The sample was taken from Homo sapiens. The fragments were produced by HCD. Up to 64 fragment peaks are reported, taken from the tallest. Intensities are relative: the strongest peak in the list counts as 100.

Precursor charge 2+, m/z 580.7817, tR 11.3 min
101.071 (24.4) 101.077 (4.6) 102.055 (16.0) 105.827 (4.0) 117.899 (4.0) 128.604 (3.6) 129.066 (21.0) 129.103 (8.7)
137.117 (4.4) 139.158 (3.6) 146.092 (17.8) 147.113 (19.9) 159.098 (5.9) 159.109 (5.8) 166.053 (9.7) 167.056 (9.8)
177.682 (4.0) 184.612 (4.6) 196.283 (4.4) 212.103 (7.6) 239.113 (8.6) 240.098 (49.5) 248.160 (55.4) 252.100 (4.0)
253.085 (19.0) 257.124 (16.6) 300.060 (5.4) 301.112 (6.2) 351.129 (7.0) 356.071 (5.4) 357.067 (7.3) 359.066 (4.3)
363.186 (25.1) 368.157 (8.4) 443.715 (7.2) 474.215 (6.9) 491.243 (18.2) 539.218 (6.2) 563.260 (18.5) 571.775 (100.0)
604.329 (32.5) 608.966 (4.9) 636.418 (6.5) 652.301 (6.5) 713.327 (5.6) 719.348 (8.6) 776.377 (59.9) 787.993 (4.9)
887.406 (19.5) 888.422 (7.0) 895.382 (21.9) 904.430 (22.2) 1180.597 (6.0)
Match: QQQGDLQDTK
Match confidence: very high, 99%
Elemental formula: C46H77N15O20; Calculated monoisotopic mass: 1159.5469 Da; Mass error: +1.7 ppm; Matched intensity: 68%; Source protein: Secretogranin-1 (CHGB, P05060); Protein positions: 484-493; Taxon: Homo sapiens; Precursor neutral mass: 1159.549 Da; Order not shown by the fragments: G4-D5
Assigned peaks: 101.071: a1 | 129.103: y1-H2O | 147.113: y1 | 239.113: b2-H2O | 240.098: b2-NH3 | 248.160: y2 | 257.124: b2 | 301.112: QGD internal | 363.186: y3 | 368.157: b3-NH3 | 443.715: y8-H2O^2 | 474.215: y4-NH3 | 491.243: y4 | 539.218: b5-H2O | 571.775: parent-H2O^2 | 604.329: y5 | 652.301: b6-H2O | 776.377: y7 | 887.406: y8-NH3 | 895.382: b8-H2O | 904.430: y8